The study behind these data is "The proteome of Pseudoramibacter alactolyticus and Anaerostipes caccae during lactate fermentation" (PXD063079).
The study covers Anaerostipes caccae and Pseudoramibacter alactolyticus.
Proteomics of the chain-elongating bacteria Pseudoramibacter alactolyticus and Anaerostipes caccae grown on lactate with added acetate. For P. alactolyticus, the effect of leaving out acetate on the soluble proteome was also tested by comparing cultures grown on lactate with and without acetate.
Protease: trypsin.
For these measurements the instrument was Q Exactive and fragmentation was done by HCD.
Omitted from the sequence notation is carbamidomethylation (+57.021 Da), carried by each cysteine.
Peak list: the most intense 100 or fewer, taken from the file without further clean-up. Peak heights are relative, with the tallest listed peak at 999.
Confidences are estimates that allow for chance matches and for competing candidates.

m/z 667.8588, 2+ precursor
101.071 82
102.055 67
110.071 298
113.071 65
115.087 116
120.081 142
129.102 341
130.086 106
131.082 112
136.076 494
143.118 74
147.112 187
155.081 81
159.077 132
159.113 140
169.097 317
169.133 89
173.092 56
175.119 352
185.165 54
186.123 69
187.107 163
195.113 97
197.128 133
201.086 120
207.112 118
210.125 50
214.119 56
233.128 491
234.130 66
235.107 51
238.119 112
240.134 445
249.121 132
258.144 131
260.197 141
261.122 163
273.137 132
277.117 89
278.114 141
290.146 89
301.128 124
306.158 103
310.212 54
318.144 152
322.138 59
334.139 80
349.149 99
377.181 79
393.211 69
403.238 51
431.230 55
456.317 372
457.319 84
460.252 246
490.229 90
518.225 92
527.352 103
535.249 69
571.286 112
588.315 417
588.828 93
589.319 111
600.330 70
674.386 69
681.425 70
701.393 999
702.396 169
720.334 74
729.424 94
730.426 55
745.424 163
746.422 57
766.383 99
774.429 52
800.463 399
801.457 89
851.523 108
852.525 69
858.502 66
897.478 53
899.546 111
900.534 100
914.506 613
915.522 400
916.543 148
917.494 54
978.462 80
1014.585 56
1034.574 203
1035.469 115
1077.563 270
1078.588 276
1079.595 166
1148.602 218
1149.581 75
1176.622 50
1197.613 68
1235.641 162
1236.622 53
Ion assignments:
| m/z | ion |
|---|---|
| 701.393 | y6 |
| 914.506 | y8 |
| 136.076 | imm. Y |
| 240.134 | b3-H2O |
| 588.315 | y5 |
| 800.463 | y7 |
| 175.119 | y1 |
| 169.097 | b2-H2O |
| 1077.563 | y9 |
| 460.252 | y4 |
| 1148.602 | y10 |
| 702.396 | y6 13C |
| 187.107 | b2 |
| 1235.641 | y11 |
| 278.114 | internal-YN |
| 159.113 | a2 |
| 159.077 | internal-SA |
| 258.144 | b3 |
| 207.112 | internal-AY-CO |
| 131.082 | internal-SA-CO |
| 571.286 | y5-NH3 |
| 589.319 | y5 13C |
| 349.149 | internal-AYN |
| 518.225 | b5-NH3 |
| 290.146 | y2 |
| 101.071 | imm. Q |
| 377.181 | internal-YNV |
| 535.249 | b5 |
| 186.123 | internal-NV-CO |
| 322.138 | internal-SAY |
| 214.119 | internal-NV |
| 897.478 | y8-NH3 |
| 235.107 | internal-AY |
Best match: VSAYNVLQAVDR
Confidence: very high
Elemental formula: C58H95N17O19; Monoisotopic mass: 1333.6990 Da; Mass error: +3.0 ppm; Intensity explained: 47%; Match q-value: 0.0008; Protein: D-alanine--D-alanine ligase (ddl, E6MIC9); Location: 23-34; Species: Pseudoramibacter alactolyticus; Residues the ladder does not order: A9-V10